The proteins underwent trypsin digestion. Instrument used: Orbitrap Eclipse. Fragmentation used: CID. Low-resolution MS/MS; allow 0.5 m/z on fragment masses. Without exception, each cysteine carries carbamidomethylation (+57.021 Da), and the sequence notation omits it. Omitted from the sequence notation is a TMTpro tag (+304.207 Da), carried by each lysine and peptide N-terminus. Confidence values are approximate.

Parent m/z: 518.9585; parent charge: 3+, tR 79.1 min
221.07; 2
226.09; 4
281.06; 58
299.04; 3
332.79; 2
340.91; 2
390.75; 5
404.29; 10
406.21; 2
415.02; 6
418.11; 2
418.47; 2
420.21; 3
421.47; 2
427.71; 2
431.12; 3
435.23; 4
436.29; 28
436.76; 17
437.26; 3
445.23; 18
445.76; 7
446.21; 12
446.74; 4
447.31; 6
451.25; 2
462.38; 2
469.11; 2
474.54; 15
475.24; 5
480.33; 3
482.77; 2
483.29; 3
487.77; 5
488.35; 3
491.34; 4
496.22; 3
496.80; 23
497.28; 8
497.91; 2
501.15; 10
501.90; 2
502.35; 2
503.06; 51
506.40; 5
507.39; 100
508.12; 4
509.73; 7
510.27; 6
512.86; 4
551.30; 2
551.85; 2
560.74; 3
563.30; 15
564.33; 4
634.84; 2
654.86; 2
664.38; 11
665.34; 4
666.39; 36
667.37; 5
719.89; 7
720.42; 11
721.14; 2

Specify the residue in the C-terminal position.
That is arginine (R).

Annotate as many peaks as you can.
ion	m/z
b1+	404.29
y3+	435.23
y8-H2O++	436.29
y8++	445.23
b6++	496.80
y9++	503.06
y4+	506.40
y5+	563.30
y5+ isotope	564.33
y6+	664.38
y6+ isotope	665.34
b3+	666.39
b3+ isotope	667.37

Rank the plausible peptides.
1. VFDPQTGAFLR: 99%

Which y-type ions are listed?
y3, y4, y5, y6, y8 and y9.

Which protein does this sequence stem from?
Putative secreted protein (KY5_2989, A0A291Q938), residues 197 to 207.

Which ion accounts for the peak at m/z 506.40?
At m/z 506.40 the ion is y4+, which denotes the last 4 residues (AFLR), charge 1+.